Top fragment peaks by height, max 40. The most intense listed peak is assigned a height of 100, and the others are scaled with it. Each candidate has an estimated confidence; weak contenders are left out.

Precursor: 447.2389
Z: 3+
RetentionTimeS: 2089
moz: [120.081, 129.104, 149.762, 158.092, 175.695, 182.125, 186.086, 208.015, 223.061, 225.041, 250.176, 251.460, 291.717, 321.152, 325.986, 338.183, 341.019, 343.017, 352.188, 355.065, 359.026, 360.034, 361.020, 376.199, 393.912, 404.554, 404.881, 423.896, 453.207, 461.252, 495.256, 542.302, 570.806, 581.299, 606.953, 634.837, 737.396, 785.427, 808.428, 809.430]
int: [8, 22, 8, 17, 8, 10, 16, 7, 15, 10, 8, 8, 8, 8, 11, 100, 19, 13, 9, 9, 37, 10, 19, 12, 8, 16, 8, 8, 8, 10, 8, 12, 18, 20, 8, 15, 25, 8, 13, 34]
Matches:
1. AGAGFKAGVKDYR (99%)
Error: -7.1 ppm | Cleavages seen: 9 of 12 | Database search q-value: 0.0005 | Protein match: Ribulose bisphosphate carboxylase large chain (rbcL, P00877) | Position in protein: 9-21 | Organism: Chlamydomonas reinhardtii | Precursor neutral mass: 1338.695 Da | Residues whose order the peaks leave open: F5-K6, G8-V9, Y12-R13
What each peak is: 338.183 [y2] | 453.207 [y3] | 581.299 [y4] | 737.396 [y6] | 808.428 [y7] | 542.302 [y9^2] | 570.806 [y10^2] | 404.554 [y11^3] | 634.837 [y12^2] | 158.092 [y1-NH3] | 321.152 [y2-NH3] | 186.086 [int(GAG)] | 120.081 [imm. F]

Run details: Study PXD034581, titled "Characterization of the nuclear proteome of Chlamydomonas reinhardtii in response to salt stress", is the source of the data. The sample analysed here came from Chlamydomonas reinhardtii. The study examines how the green alga Chlamydomonas reinhardtii adapts to moderate salt stress, which raises neutral lipid content without slowing growth. Exponential-phase cultures were given 0.1 M NaCl or plain TAP medium for 24 hours, and the nuclear proteome was compared in three biological replicates per condition. Nuclei isolated and nuclear proteins extracted (CelLytic PN kit); DTT reduction, iodoacetamide alkylation, trypsin digestion, C18 STAGE-tip desalting; nanoLC (Acquity, BEH130 C18, 85 min gradient) with CaptiveSpray on a Q-TOF maXis 3G, LC-MS/MS. Sample conditions: strain: CC-503 cw92 mt+; material: cells; extract: nuclear proteins; medium: TAP medium; time: 24 h. Digestion enzyme: trypsin. Mass spectrometer used: maXis.